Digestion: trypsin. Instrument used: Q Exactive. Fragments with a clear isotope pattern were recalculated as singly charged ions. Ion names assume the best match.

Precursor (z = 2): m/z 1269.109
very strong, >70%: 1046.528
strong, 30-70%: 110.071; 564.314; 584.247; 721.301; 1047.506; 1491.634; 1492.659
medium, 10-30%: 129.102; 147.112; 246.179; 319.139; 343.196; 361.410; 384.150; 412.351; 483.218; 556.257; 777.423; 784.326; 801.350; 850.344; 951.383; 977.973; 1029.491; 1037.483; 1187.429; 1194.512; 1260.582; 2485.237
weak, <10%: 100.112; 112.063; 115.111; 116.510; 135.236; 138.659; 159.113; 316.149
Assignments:
147.112  y1
246.179  y2
564.314  y5
777.423  y7
1046.528  y10
316.149  b3
584.247  b5
721.301  b6
850.344  b7
951.383  b8
129.102  y1-H2O
343.196  y3-NH3
1029.491  y10-NH3
1037.483  y19-NH3++
159.113  a2
1260.582  parent-NH3++
319.139  GFN internal
384.150  PGDN internal
483.218  PGDNV internal
110.071  imm H
Suggested sequence: SVEMHHETLEQGLPGDNVGFNVK (90%)
Mods: none
Molecular formula: C109H169N31O37S
Intensity explained: 61%
Bonds covered: 10 of 22
Residues whose order the peaks leave open: S1-E3, M4-H5, L9-L13, P14-D16, N17-V18, G19-N21